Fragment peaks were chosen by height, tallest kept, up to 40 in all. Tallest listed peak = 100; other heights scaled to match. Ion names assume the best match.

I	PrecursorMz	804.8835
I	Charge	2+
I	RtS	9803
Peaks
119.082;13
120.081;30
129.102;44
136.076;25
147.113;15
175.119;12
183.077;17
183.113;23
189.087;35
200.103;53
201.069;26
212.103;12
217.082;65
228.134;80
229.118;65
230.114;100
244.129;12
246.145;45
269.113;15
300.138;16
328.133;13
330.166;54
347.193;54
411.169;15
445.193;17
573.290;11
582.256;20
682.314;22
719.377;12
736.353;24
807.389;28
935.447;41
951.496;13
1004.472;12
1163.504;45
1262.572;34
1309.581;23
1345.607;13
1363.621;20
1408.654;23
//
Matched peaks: 246.145 -> y2 +QV, 347.193 -> y3 +T, 217.082 -> b2 +SE, 330.166 -> b3 +L, 445.193 -> b4 +D, 573.290 -> b5 +K, 736.353 -> b6 +Y, 807.389 -> b7 +A, 935.447 -> b8 +Q, 1163.504 -> b9 +C(nem), 582.256 -> b9 2+, 1262.572 -> b10 +V, 1363.621 -> b11 +T, 682.314 -> b11 2+, 228.134 -> y2-H2O, 229.118 -> y2-NH3, 1345.607 -> b11-H2O, 189.087 -> a2, 200.103 -> internal AQ, 212.103 -> internal TQ-H2O, 230.114 -> internal TQ, 244.129 -> internal DK, 300.138 -> internal C(nem)V-CO, 328.133 -> internal C(nem)V, 136.076 -> imm(Y)
Proposed sequence: SELDKYAQC(nem)VTQV [99%]
Modified residues: N-ethylmaleimide on C9
Chemical formula: C69H109N17O25S
Intensity explained: 75%
Bonds covered: 10 of 12
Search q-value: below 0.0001
Protein's organism: Drosophila melanogaster
Measured neutral mass: 1607.752 Da
Order not shown by the fragments: S1-E2, Q12-V13

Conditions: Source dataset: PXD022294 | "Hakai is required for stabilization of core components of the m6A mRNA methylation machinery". The biological source of the sample is Drosophila melanogaster. The sample: strain: S2R+; material: cells; genotype: control knockdown (lacZ dsRNA). For digestion, trypsin was used. Instrument: Q Exactive Plus; fragmentation: HCD.